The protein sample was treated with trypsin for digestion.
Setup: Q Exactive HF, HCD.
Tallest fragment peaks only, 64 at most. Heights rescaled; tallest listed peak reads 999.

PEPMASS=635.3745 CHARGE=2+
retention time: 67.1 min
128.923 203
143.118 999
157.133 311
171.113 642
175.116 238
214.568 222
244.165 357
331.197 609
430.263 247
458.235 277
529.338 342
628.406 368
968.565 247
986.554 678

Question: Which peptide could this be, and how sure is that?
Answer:
1) GLLGSDVVVVSPK (prob. 0.99)

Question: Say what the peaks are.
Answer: 143.118 [a2]; 171.113 [b2]; 244.165 [y2]; 331.197 [y3]; 430.263 [y4]; 529.338 [y5]; 628.406 [y6]; 986.554 [y10]

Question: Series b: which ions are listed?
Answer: b2.

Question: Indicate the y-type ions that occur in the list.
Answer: y2, y3, y4, y5, y6 and y10.

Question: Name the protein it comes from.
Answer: Putative ribose-phosphate pyrophosphokinase 2 (prs2, P65241, Streptococcus pneumoniae), residues 162 to 174.

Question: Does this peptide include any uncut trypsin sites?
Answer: Zero.